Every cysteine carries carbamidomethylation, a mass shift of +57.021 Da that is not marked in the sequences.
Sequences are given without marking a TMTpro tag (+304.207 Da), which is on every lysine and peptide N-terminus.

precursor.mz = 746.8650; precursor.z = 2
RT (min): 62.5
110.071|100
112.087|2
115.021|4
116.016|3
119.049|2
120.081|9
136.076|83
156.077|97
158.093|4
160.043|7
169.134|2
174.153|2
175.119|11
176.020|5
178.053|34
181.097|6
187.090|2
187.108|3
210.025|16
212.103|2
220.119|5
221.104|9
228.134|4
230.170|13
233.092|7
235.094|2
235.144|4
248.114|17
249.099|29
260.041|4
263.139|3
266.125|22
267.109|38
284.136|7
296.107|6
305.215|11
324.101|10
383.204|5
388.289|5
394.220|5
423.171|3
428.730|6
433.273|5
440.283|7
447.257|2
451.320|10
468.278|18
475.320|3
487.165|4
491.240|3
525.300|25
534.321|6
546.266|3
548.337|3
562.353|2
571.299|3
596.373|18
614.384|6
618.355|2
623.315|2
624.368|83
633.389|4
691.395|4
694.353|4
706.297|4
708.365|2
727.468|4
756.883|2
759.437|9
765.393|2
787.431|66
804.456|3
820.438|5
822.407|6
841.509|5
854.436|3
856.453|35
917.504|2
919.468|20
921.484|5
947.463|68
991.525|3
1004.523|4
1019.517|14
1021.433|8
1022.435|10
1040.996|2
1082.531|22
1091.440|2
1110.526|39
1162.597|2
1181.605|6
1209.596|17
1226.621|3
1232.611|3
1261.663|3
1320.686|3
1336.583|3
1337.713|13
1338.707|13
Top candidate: YGVYCYVQH
Confidence: confident
Modifications: only the fixed ones; Protein match: Hyaluronan and proteoglycan link protein 3 (Hapln3, Q80WM5)
Annotated peaks: {"156.077": "y1", "284.136": "y2", "383.204": "y3", "546.266": "y4", "706.297": "y5", "468.278": "b1", "525.300": "b2", "624.368": "b3", "787.431": "b4", "947.463": "b5", "1110.526": "b6", "1209.596": "b7", "266.125": "y2-H2O", "267.109": "y2-NH3", "440.283": "a1", "596.373": "a3", "759.437": "a4", "919.468": "a5", "1082.531": "a6", "1181.605": "a7", "228.134": "internal-VQ", "235.144": "internal-VY-CO", "263.139": "internal-VY", "296.107": "internal-YC-CO", "324.101": "internal-YC", "423.171": "internal-VYC", "487.165": "internal-YCY", "110.071": "immonium H", "136.076": "immonium Y", "305.215": "intact tag"}
Probable co-eluting peptide: GSVCNVLLTSCHDGVCR [z=3] - y1 175.119, y4 491.240, b3 548.337, b4 708.365, b5 822.407, b6 921.484, y9 1091.440

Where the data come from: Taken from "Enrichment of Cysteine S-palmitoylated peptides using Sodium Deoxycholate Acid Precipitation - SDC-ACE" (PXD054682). Organisms in this study: Acyrthosiphon pisum and Mus musculus. The study introduces SDC-ACE, an enrichment method for S-palmitoylated peptides based on their co-precipitation with sodium deoxycholate under acidic conditions. It is applied to mouse brain, to six mouse tissues compared by TMTpro labelling, and to brains of diabetic db/db mice versus wild type. The sample: material: tissue membrane protein fraction (pooled TMT mix of six tissues); tmt channels: kidney, heart, brain, liver, brown adipose tissue, white adipose tissue (2 replicates each), tissue mixture; extract: SDC-ACE enriched de-palmitoylated peptides; method: TMTpro labelling, high pH RP fractionation, Orbitrap Exploris 480, HCD; fraction: high pH fraction 05. Proteins were proteolysed with trypsin. Frag. method: HCD.